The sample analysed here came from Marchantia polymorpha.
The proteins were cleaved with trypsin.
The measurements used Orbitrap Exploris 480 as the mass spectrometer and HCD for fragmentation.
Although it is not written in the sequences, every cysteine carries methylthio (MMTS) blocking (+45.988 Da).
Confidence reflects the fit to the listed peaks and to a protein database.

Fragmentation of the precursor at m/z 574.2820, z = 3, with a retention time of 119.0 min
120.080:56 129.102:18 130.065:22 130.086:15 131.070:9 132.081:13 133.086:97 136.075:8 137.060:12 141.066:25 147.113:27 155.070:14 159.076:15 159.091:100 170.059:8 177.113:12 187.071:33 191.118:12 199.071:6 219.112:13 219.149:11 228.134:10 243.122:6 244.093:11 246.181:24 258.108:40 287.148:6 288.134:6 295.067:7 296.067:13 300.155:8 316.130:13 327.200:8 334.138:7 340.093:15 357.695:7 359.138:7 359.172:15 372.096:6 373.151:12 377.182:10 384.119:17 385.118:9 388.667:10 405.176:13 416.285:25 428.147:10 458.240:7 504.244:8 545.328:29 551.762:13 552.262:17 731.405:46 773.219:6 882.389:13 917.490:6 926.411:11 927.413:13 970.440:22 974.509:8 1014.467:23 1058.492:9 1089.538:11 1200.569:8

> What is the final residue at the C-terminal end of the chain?
Lysine [K].

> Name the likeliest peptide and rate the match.
1. ADAFVQDGWWEGIVK [confident, 99%]

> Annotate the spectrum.
159.09 -> W immonium; 120.08 -> F immonium; 731.41 -> y6; 258.11 -> b3; 187.07 -> b2; 545.33 -> y5; 147.11 -> y1; 416.29 -> y4; 246.18 -> y2; 129.10 -> y1-H2O; 130.09 -> y1-NH3; 159.08 -> a2; 405.18 -> b4; 316.13 -> WE internal; 219.11 -> AF internal; 191.12 -> AF-CO internal; 373.15 -> WEG internal; 244.09 -> QD internal; 1089.54 -> y9; 228.13 -> VQ internal; 377.18 -> a4; 300.16 -> EGI internal; 1200.57 -> y10-NH3; 504.24 -> b5; 974.51 -> y8; 334.14 -> DAF internal; 357.70 -> y6-NH3^2; 917.49 -> y7; 288.13 -> WE-CO internal

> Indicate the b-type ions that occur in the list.
b2, b3, b4 and b5.

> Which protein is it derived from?
Agenet domain-containing protein (AXG93_3893s1370, A0A176WAB5), residues 780 to 794 (other genes whose proteins hold it: 1).